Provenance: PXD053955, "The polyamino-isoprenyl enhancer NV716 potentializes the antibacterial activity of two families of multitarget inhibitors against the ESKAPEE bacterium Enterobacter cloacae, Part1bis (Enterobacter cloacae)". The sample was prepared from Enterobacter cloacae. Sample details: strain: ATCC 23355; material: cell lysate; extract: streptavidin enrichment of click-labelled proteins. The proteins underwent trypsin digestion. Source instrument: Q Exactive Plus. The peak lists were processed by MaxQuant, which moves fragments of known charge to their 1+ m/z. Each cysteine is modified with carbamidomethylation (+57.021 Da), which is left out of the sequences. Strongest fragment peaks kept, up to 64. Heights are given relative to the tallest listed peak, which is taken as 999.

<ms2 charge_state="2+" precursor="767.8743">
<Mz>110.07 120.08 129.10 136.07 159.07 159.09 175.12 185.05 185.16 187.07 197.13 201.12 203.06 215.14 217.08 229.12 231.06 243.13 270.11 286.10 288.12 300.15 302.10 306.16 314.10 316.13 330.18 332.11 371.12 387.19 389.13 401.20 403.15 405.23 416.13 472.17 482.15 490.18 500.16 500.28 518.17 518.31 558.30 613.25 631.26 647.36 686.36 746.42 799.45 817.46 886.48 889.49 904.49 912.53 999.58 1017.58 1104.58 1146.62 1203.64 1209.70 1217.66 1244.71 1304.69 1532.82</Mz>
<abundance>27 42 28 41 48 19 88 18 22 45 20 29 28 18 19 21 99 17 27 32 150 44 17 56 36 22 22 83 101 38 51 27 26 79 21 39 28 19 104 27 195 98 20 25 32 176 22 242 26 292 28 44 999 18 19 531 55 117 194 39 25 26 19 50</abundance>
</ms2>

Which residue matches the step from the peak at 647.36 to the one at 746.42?
Delta = 99.06; match: valine (V) (residue mass 99.07).

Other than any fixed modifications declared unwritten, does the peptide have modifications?
Nope.

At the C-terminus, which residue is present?
Residue: arginine (R).

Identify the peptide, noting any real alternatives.
DDTGEISAVEIVMR, probability 99%

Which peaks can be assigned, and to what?
217.08 is internal DT | 229.12 is internal VE | 231.06 is b2 | 243.13 is internal EI | 270.11 is internal TGE-H2O | 288.12 is internal TGE | 300.15 is internal GEI | 306.16 is y2 | 314.10 is b3-H2O | 332.11 is b3 | 371.12 is b4-H2O | 389.13 is b4 | 401.20 is internal TGEI | 403.15 is internal DTGE | 405.23 is y3 | 490.18 is a5 | 500.16 is b5-H2O | 518.17 is b5 | 518.31 is y4 | 613.25 is b6-H2O | 631.26 is b6 | 647.36 is y5 | 746.42 is y6 | 799.45 is y7-H2O | 817.46 is y7 | 886.48 is y8-H2O | 904.49 is y8 | 1017.58 is y9 | 1146.62 is y10 | 1203.64 is y11 | 1304.69 is y12

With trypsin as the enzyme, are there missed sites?
There are none.